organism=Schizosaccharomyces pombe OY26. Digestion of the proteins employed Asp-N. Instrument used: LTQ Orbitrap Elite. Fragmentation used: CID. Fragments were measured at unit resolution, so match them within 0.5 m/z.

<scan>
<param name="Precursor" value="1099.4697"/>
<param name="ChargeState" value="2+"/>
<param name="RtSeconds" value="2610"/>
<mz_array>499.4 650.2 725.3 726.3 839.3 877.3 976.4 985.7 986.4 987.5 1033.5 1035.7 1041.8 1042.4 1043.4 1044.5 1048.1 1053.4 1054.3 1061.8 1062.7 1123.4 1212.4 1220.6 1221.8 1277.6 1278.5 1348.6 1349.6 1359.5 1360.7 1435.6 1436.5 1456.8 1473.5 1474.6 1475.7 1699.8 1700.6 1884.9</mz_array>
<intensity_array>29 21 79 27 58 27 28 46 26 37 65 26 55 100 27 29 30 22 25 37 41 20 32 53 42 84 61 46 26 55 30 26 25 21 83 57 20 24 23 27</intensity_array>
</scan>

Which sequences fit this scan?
{"DNTNGC(+57.02)TSAGPHFNPEGKTHG": 0.99}

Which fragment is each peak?
1042.4 → y20^2
1277.6 → y12
1473.5 → b14
725.3 → y7
1278.5 → y12 M+1
839.3 → y8
1474.6 → b14 M+1
1359.5 → b13
1220.6 → y11
1348.6 → y13
1221.8 → y11 M+1
1212.4 → b12
1360.7 → b13 M+1
499.4 → y5
976.4 → y19-H2O^2 or y19-NH3^2
726.3 → y7 M+1
877.3 → y17^2
1884.9 → b18
1435.6 → y14
1349.6 → y13 M+1
986.4 → y9
1436.5 → y14 M+1
1699.8 → b16
1700.6 → b16 M+1
1123.4 → y10

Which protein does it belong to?
Superoxide dismutase [Cu-Zn] (sod1, P28758), residues 53 to 73.

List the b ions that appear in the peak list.
b12, b13, b14, b16 and b18.

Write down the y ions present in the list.
y5, y7, y8, y9, y10, y11, y12, y13, y14, y17 and y20.

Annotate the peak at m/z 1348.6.
The peak at m/z 1348.6 comes from y13, that is, the last 13 residues (AGPHFNPEGKTHG), charge 1+.